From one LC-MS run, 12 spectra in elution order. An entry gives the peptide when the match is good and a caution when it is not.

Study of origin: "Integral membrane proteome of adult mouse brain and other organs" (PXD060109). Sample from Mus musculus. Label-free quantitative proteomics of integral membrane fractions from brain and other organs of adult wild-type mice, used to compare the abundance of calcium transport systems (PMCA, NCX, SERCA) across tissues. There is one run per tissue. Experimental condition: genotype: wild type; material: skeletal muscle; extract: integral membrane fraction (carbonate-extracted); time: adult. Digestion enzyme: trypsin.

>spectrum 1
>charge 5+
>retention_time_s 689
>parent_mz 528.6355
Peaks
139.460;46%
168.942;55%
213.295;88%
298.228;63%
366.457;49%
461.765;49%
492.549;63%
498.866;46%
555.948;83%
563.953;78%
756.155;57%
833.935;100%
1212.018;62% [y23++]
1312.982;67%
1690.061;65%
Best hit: DTPAC[+57.0215]PEPGPTDSFMTSSTIPESSK 60%
Precursor neutral mass: 2638.141 Da

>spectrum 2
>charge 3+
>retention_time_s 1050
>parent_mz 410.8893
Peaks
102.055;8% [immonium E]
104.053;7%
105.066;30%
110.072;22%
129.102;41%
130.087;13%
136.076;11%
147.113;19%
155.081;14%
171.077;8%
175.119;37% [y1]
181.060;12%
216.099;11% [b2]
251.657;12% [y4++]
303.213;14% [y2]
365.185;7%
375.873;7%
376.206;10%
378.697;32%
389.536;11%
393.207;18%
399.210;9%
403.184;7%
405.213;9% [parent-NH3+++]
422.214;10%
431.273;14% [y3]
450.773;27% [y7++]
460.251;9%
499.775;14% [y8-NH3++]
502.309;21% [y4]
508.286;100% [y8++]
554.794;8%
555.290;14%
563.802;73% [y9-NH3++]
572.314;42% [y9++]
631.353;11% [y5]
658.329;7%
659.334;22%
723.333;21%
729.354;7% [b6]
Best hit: SQDRLEAQKR 99%
Formula: C49H87N19O18
Intensity explained: 52%
Backbone bonds with an ion: 8 of 9
Species: Mus musculus
Precursor neutral mass: 1229.646 Da
Residues the ladder does not order: R4-L5

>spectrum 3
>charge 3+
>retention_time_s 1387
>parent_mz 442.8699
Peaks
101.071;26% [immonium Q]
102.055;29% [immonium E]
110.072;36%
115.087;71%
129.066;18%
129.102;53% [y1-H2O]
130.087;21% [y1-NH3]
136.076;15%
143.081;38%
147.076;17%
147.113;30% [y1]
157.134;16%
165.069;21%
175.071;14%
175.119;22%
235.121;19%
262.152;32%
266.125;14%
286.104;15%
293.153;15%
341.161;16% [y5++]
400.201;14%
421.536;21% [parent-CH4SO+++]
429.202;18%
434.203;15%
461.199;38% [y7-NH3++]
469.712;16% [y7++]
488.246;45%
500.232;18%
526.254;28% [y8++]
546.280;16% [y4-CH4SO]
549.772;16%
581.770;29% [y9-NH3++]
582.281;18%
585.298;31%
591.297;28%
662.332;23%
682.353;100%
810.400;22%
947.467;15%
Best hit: M[+15.9949]QLQEAC[+57.0215]M[+15.9949]RK 90%
Formula: C51H91N17O18S3
Intensity explained: 31%
Backbone bonds with an ion: 4 of 9
Species: Mus musculus
Precursor neutral mass: 1325.588 Da
Residues the ladder does not order: M1-Q2, Q4-E5, A6-R9
Likely co-fragmented peptide: AASSEAAPHHQPPPESR, charge 4, m/z 442.96; its peaks: b2 143.081, y1 175.119, y2 262.152, y4 488.246, y5 585.298, y6 682.353, y8 947.467

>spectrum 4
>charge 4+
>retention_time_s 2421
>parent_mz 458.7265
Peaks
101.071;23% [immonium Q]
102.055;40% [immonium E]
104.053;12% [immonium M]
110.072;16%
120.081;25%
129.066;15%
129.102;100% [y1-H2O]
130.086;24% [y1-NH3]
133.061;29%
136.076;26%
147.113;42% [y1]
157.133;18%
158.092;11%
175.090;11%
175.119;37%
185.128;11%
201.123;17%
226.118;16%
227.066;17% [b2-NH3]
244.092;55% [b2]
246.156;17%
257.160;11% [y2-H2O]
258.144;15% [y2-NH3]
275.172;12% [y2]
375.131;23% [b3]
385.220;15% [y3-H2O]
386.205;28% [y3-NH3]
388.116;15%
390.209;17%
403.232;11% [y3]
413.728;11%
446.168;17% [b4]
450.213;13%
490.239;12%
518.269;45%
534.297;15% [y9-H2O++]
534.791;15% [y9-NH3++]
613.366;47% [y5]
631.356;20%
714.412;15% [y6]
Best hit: DQMAATEQDKTPLQQK 99%
Formula: C75H126N22O29S
Intensity explained: 59%
Backbone bonds with an ion: 8 of 15
Species: Mus musculus
Precursor neutral mass: 1830.877 Da
Residues the ladder does not order: D1-Q2, A5-K10, P12-L13

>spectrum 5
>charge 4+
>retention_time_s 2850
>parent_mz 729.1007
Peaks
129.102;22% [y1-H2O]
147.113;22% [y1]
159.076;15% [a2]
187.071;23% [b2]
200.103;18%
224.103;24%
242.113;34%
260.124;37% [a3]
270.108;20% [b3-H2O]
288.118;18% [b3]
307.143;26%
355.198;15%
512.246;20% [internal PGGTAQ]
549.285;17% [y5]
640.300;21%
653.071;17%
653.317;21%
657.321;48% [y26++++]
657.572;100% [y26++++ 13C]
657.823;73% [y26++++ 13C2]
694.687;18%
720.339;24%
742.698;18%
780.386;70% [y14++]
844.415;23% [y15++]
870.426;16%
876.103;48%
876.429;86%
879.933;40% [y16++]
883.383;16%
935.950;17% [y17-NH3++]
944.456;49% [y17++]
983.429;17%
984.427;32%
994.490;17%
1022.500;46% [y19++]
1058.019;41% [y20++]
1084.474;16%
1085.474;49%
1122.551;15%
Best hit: EGTPGGTAQAGVEAQPARAENEKDATTEK 90%
Formula: C118H193N37O49
Intensity explained: 56%
Backbone bonds with an ion: 10 of 28
Species: Mus musculus
Precursor neutral mass: 2912.374 Da
Residues the ladder does not order: E1-G2, P4-Q9, G11-V12, P16-D24, A25-E28

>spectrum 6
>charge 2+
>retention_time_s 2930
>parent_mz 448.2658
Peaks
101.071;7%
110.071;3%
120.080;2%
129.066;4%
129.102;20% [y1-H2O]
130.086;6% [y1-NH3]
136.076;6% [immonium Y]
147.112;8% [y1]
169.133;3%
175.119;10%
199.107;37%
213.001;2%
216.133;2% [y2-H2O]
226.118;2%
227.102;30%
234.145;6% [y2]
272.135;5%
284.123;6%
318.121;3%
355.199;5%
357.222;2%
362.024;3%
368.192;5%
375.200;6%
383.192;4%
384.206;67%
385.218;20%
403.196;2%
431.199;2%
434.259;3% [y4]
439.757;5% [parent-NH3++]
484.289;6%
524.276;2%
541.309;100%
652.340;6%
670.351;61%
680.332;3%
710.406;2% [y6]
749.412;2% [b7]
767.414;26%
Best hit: KGYLSLSK 90%
Formula: C41H70N10O12
Intensity explained: 12%
Backbone bonds with an ion: 4 of 7
Species: Mus musculus
Precursor neutral mass: 894.517 Da
Residues the ladder does not order: K1-G2, Y3-L4, S5-L6

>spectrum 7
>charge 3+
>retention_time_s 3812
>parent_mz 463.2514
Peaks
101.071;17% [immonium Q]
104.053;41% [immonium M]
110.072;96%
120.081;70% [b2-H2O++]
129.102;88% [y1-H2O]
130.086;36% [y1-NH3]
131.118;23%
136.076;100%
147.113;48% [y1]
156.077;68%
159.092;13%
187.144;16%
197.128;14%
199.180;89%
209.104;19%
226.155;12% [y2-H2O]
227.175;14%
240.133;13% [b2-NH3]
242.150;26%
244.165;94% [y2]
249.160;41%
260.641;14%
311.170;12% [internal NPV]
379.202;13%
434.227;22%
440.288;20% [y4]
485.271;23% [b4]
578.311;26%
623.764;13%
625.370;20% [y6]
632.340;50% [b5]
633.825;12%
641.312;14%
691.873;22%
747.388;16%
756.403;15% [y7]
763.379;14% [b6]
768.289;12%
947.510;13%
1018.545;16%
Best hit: KQEVFMANPVPK 99%
Formula: C63H102N16O17S
Intensity explained: 45%
Backbone bonds with an ion: 6 of 11
Species: Mus musculus
Precursor neutral mass: 1386.732 Da
Residues the ladder does not order: K1-V4, A7-N8, P9-V10

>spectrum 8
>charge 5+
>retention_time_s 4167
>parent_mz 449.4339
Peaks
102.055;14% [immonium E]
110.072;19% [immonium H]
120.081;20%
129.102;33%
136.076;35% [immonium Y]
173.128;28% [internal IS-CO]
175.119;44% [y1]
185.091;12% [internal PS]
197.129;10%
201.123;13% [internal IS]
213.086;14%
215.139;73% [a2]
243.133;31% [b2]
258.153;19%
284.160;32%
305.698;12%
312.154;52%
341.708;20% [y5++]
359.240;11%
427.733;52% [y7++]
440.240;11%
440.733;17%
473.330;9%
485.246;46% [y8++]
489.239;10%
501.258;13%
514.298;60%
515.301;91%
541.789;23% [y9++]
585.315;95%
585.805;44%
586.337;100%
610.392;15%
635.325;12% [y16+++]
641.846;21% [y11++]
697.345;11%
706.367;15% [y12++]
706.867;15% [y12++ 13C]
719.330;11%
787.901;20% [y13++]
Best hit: LEPSNKYEISIDGDRHTLR 99%
Formula: C96H155N29O33
Intensity explained: 42%
Backbone bonds with an ion: 10 of 18
Species: Mus musculus
Precursor neutral mass: 2242.133 Da
Residues the ladder does not order: L1-E2, S4-K6, I9-S10, G13-D14, R15-L18

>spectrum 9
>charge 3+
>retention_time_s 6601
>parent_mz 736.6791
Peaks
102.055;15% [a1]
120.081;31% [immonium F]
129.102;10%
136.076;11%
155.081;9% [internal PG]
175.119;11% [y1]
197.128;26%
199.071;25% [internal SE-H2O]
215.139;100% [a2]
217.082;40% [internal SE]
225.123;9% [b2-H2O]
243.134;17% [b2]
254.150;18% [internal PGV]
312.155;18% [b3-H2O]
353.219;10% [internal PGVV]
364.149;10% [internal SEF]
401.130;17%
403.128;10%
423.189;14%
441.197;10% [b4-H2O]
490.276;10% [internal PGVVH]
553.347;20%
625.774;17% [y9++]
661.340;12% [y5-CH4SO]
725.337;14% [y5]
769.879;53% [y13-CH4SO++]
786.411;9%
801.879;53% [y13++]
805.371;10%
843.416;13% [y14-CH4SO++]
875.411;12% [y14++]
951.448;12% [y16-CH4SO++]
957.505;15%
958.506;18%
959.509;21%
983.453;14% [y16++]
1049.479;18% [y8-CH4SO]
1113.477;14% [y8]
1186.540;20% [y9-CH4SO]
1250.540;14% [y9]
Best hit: EISEFPGVVHC[+57.0215]LDFQQM[+15.9949]R 90%
Formula: C96H146N26O30S2
Intensity explained: 77%
Backbone bonds with an ion: 7 of 17
Species: Mus musculus
Precursor neutral mass: 2207.015 Da
Residues the ladder does not order: E1-I2, S3-E4, P6-V9, C11-D13, F14-M17

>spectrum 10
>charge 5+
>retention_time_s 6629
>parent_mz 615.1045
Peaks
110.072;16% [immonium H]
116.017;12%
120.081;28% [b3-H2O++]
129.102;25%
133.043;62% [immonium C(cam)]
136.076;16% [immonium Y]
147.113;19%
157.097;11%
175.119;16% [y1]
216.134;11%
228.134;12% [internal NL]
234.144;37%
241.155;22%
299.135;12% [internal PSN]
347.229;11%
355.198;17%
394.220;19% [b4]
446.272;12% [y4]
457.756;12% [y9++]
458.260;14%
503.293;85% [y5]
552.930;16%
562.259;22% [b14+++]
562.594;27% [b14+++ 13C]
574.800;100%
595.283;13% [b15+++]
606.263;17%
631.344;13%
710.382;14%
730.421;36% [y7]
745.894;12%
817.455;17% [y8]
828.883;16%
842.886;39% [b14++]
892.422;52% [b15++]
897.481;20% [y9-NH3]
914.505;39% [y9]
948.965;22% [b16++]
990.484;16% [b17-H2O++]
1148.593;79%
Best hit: KAGHPFM[+15.9949]WNEHLGYVLTC[+57.0215]PSNLGTGLR 90%
Formula: C137H207N39O38S2
Intensity explained: 57%
Backbone bonds with an ion: 10 of 26
Species: Mus musculus
Precursor neutral mass: 3070.486 Da
Residues the ladder does not order: K1-H4, P5-Y14, T17-C18, N21-L22, T24-L26

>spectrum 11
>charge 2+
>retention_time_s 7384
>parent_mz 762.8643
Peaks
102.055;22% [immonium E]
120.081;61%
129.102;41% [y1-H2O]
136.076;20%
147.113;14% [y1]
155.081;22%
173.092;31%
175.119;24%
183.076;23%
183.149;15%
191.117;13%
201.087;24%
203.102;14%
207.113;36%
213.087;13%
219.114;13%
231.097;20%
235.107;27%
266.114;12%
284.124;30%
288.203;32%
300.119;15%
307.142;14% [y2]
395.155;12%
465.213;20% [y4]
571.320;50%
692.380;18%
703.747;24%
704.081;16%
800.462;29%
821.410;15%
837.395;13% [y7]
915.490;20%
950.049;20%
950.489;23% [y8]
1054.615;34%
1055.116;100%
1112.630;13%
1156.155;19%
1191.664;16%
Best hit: GAAEM[+15.9949]VLQMISAC[+57.0215]K 90%
Formula: C62H109N17O21S3
Intensity explained: 15%
Backbone bonds with an ion: 5 of 13
Species: Mus musculus
Precursor neutral mass: 1523.714 Da
Residues the ladder does not order: G1-V6, Q8-I10, S11-A12

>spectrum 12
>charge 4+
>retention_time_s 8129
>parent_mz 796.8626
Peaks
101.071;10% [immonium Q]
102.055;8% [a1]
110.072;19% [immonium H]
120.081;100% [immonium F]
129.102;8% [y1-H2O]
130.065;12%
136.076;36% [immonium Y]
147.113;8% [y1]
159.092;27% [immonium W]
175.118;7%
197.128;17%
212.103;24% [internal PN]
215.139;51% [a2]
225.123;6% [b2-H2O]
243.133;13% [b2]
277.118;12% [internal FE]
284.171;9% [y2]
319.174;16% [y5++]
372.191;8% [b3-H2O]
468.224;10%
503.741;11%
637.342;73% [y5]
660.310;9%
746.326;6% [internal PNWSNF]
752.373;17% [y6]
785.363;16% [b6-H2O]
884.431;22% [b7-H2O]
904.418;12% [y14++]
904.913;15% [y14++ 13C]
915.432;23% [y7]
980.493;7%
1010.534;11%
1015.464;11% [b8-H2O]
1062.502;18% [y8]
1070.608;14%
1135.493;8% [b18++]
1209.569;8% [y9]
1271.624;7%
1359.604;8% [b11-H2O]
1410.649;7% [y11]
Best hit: ELFEFHVMQTDPNWSNFFYDPQQHK 90%
Formula: C148H198N36O42S
Intensity explained: 85%
Backbone bonds with an ion: 10 of 24
Species: Mus musculus
Precursor neutral mass: 3183.421 Da
Residues the ladder does not order: E1-L2, F3-D11, P12-W14, S15-N16, P21-Q23